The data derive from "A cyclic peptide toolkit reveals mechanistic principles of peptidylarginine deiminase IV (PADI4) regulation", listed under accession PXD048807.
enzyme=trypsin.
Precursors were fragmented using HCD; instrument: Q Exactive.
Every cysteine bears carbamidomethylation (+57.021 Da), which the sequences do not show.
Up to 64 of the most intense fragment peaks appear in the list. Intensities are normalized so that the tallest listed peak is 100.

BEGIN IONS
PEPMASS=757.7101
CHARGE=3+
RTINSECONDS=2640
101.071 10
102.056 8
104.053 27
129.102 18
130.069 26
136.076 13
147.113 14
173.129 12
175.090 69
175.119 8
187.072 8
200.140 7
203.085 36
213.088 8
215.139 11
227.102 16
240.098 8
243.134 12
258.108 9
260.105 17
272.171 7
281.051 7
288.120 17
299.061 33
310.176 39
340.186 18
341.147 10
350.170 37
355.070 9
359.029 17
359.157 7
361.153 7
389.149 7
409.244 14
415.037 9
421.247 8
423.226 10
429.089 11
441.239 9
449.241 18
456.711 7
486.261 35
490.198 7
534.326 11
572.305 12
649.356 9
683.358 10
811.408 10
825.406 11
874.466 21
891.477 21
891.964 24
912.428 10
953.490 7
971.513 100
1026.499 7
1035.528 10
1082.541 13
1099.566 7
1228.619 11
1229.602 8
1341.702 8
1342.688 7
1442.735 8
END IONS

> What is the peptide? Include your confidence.
MAGETPELTLEQPPQDASTKK [0.99]

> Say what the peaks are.
101.071	immonium Q
102.056	immonium E
104.053	immonium M
129.102	y1-H2O+
147.113	y1+
175.090	a2+
187.072	int(GE)
203.085	b2+
215.139	int(LT)
227.102	int(PE)
240.098	int(EQ-H2O)
243.134	int(EL)
258.108	int(EQ)
260.105	b3+
288.120	int(GET)
340.186	int(PEL)
341.147	int(PQD)
359.157	int(AGET)
361.153	a4+
389.149	b4+
486.261	y9++
490.198	b5+
534.326	y5+
649.356	y6+
683.358	int(PELTLE)
874.466	y8+
891.477	y16++
971.513	y9+
1026.499	y19-NH3++
1082.541	y10-NH3+
1099.566	y10+
1228.619	y11+
1341.702	y12+
1442.735	y13+

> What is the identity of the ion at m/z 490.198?
Identity of m/z 490.198: b5+ - the first 5 residues (MAGET), charge 1+.

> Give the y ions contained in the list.
y1, y5, y6, y8, y9, y10, y11, y12, y13 and y16.

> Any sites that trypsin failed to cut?
Yes, 1: after K20.

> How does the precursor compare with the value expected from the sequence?
That is an error of -0.7 ppm, since the calculated m/z is 757.7106.